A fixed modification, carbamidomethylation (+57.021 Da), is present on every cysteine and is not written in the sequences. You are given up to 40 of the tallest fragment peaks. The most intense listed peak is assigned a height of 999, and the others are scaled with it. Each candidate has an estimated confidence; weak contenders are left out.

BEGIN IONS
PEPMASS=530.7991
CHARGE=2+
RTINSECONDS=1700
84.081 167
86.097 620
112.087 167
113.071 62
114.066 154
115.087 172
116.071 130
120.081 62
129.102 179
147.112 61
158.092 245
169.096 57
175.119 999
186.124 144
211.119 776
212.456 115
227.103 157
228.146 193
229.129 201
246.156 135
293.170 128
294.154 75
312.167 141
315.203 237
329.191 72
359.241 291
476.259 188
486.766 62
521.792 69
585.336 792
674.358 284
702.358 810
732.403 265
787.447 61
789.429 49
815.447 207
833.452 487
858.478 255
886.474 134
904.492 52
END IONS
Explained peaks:
175.12 y1
702.36 b6
585.34 y5
211.12 b2-NH3
86.10 immonium L/I
833.45 y7
359.24 y3
674.36 a6
732.40 y6
858.48 a8
158.09 y1-NH3
815.45 b7
229.13 y2-NH3
228.15 b2
476.26 b4
112.09 immonium R-NH3
227.10 internal PE
312.17 b3-NH3
246.16 y2
886.47 b8
293.17 y5²⁺
329.19 b3
521.79 parent-H2O²⁺
120.08 immonium F
486.77 y8-NH3²⁺
787.45 a7
ID: ARTFPEIAR, 99%
Modifications: none | Formula: C47H77N15O13 | Theoretical neutral mass: 1059.5825 Da | Mass error: +1.1 ppm | Bonds covered: 6 of 8 | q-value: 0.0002 | Stretches of unproven order: A1-R2, P5-E6

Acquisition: The sample was sourced from Hyphomicrobium sp. MC8b. Sample details: strain: MC8b; material: cells; medium: mineral minimal medium; time: exponential phase; genome: PRJEB40967. The proteins were cleaved with trypsin. Run on Q Exactive HF.